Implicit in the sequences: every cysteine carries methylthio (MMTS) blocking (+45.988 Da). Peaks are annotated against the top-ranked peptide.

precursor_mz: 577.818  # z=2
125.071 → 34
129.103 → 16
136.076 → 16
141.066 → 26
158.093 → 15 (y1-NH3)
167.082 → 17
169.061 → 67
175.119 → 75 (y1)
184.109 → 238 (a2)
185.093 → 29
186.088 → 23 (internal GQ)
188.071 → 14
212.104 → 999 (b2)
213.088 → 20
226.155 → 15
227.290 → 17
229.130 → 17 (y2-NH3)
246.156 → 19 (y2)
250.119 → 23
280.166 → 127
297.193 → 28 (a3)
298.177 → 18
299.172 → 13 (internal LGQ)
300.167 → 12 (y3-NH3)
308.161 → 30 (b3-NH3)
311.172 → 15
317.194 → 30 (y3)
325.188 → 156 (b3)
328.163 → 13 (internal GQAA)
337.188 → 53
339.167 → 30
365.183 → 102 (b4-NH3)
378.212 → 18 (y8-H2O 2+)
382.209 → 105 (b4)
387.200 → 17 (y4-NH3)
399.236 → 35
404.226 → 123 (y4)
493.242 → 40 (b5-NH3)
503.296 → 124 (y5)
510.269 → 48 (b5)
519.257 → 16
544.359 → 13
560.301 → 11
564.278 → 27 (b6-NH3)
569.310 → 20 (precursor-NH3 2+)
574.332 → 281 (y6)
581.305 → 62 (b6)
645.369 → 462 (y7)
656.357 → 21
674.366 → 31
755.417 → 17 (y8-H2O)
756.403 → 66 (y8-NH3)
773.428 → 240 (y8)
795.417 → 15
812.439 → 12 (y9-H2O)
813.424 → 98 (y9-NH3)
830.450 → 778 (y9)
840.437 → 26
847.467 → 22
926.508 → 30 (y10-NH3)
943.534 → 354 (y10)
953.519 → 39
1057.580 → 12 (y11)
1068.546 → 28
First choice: [Delta:H(2)C(2)]-ANLGQAAVSAAR
Confidence in the match: favoured, 80%
Neutral mass: 1153.621 Da

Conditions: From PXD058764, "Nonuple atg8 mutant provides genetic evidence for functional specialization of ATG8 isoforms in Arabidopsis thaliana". The sample analysed here came from Arabidopsis thaliana. Recorded for this sample: strain: Col-0; material: seedlings, 7-day-old; extract: streptavidin pull-down of biotinylated proteins, on-bead trypsin digest. Digestion protease: trypsin. Instrument: Orbitrap Exploris 480 (fragmentation by HCD).